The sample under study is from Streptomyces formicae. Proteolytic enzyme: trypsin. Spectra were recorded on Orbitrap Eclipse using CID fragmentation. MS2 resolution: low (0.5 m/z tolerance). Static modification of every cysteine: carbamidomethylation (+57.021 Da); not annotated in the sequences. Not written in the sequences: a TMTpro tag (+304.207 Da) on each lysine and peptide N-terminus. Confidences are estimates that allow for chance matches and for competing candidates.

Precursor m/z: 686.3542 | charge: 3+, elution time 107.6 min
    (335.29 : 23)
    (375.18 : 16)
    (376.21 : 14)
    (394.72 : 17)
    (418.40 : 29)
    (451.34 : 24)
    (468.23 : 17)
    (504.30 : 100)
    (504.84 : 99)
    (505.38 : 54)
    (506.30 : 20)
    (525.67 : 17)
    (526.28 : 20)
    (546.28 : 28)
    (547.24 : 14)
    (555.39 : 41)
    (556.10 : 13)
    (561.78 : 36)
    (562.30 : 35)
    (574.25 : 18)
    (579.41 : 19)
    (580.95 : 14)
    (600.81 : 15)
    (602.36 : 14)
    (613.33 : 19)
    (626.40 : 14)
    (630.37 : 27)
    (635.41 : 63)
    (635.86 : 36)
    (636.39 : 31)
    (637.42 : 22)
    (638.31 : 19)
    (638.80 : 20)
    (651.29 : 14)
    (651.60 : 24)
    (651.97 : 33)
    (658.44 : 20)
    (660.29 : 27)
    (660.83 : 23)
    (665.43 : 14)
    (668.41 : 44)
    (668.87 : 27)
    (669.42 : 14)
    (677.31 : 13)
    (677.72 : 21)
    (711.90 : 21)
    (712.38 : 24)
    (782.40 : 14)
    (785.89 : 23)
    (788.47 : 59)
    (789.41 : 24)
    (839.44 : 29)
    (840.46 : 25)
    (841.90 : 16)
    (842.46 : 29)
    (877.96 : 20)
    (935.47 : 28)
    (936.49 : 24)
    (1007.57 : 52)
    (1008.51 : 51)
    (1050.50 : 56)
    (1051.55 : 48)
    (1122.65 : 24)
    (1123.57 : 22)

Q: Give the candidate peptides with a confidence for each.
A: AEPWFDPAGFFLAER (prob. 99%)

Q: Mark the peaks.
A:
375.18 y3
635.41 y5
782.40 y6
839.44 y7
1007.57 y9
504.30 y9++
1122.65 y10
561.78 y10++
602.36 b3
788.47 b4
935.47 b5
1050.50 b6
638.80 b9++
711.90 b10++
785.89 b11++
600.81 b8-H2O++
841.90 b12++ or y14++
789.41 b4 isotope

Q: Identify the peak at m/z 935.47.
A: That peak, m/z 935.47, is b5: the first 5 residues (AEPWF), charge 1+.

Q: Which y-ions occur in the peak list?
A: y3, y5, y6, y7, y9 and y10.

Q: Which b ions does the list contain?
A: b3, b4, b5, b6, b9, b10 and b11.

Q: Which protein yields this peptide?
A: Mycothiol acetyltransferase (mshD, A0A291QAJ3), residues 210 to 224.